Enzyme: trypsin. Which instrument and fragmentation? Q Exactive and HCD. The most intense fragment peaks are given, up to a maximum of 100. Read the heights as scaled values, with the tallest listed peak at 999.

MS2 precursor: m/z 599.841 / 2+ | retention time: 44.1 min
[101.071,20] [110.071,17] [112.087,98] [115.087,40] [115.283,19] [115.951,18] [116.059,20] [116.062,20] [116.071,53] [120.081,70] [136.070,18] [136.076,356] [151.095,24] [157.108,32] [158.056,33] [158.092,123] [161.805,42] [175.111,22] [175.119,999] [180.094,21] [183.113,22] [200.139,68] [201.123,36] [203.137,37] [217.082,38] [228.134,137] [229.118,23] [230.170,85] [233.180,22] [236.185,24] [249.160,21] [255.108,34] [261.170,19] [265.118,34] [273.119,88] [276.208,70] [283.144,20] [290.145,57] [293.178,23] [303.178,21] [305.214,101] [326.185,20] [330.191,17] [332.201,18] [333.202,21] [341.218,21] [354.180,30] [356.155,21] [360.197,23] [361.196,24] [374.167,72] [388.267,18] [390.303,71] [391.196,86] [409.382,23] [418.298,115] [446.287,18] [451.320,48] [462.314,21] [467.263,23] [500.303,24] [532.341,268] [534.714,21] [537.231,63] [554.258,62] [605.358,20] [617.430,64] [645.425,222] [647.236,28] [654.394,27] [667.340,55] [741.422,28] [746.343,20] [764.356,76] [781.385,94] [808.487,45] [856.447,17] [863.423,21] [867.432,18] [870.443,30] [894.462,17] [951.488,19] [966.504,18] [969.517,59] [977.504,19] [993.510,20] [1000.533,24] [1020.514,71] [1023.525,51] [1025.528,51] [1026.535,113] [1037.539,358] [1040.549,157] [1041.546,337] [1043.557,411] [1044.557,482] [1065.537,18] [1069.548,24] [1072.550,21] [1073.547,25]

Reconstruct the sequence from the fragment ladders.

Converting the precursor at m/z 599.841 (2+) to neutral mass gives 1197.667 Da.

y ladder, read from the C-terminal end, beginning with water plus a proton (19.018):
y1 175.119: +156.101 = R
y2 290.145: +115.026 = D
y3 391.196: +101.051 = T
y4 554.258: +163.062 = Y
y5 667.340: +113.082 = L/I
y6 781.385: +114.045 = N
Step from the final y ion to the whole peptide (MH+): 417.29 = L/I with the terminal +304.21

The b series is read from the N-terminus and starts from a proton (1.007):
b1 418.298: +417.291 = L/I with the terminal +304.21
b2 532.341: +114.043 = N
b3 645.425: +113.084 = L/I
b4 808.487: +163.062 = Y
What remains between the final b ion and the whole peptide (MH+, less water)? 372.18 = a gap consistent with W + W

[+304.2071]-INLYTDR is the matched peptide, and its calculated mass is 1197.668 Da. The masses do not tell L from I, so that choice is not read from the ladders.

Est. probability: 99%
Annotated peaks:
| m/z | ion |
|---|---|
| 175.119 | y1 |
| 290.145 | y2 |
| 391.196 | y3 |
| 554.258 | y4 |
| 667.340 | y5 |
| 781.385 | y6 |
| 418.298 | b1 |
| 532.341 | b2 |
| 645.425 | b3 |
| 808.487 | b4 |
| 157.108 | y1-18 |
| 158.092 | y1-17 |
| 273.119 | y2-17 |
| 374.167 | y3-17 |
| 537.231 | y4-17 |
| 764.356 | y6-17 |
| 390.303 | a1 |
| 617.430 | a3 |
| 200.139 | internal NL-28 |
| 217.082 | internal TD |
| 228.134 | internal NL |
| 265.118 | internal YT |
| 112.087 | imm(R-17) |
| 136.076 | imm(Y) |
| 305.214 | whole tag |